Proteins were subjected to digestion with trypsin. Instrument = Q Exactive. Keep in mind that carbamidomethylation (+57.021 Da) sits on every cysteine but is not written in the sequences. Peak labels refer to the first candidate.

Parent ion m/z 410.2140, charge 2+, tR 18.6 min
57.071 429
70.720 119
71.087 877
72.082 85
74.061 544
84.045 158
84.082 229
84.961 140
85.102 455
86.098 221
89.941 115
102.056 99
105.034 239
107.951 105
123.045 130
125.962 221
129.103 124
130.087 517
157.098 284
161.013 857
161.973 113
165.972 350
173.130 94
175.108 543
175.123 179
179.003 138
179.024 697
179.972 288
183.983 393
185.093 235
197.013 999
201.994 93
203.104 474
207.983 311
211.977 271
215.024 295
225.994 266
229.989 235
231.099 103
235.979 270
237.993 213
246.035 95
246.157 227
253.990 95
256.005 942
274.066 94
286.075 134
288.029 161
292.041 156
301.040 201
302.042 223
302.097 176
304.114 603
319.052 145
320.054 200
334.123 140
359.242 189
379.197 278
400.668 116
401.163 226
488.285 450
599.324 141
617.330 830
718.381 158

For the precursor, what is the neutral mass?
By the relation M = (m/z − 1.00728) × 2, M is 818.413 Da.

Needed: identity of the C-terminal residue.
R = arginine.

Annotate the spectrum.
175.123 is y1 +R, 246.157 is y2 +A, 359.242 is y3 +I, 488.285 is y4 +E, 617.330 is y5 +E, 718.381 is y6 +T, 203.104 is b2 +TT, 599.324 is y5-H2O, 185.093 is b2-H2O, 74.061 is a1, 175.108 is a2, 84.045 is immonium E-H2O, 86.098 is immonium L/I, 102.056 is immonium E

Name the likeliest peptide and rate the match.
TTEEIAR
P(correct): 0.99
Next best: nothing close